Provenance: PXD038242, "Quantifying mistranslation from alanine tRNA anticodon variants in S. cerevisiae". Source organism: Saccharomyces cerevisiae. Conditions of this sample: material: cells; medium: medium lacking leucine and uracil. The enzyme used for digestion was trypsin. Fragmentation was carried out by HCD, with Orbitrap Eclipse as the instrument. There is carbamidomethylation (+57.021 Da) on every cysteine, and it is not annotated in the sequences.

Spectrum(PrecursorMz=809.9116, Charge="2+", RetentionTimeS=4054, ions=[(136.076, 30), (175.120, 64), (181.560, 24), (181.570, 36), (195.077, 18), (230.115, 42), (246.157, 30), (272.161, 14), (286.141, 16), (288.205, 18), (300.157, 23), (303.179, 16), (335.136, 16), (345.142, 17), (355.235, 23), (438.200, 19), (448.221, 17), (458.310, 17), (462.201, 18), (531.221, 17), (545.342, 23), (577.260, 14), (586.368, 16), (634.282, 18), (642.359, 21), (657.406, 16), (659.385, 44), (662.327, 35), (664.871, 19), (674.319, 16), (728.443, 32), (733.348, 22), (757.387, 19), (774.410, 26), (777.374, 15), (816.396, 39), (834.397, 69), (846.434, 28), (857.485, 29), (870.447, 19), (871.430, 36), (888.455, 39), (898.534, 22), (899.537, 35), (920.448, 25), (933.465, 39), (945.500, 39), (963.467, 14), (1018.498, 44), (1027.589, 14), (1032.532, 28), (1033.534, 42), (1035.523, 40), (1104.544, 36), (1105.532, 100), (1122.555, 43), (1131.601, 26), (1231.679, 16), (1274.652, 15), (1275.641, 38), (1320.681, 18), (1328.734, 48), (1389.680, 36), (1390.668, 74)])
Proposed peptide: (ac)-MVTSNVVLVSGEGER (highly likely, 90%)
Calculated monoisotopic mass: 1617.8032 Da
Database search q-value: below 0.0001
From protein: Suppressor of kinetochore protein 1 (SKP1, P52286)
Location: 1-15
Organism: Saccharomyces cerevisiae
Labelled peaks:
175.120 → y1
634.282 → y6
733.348 → y7
846.434 → y8
945.500 → y9
674.319 → b6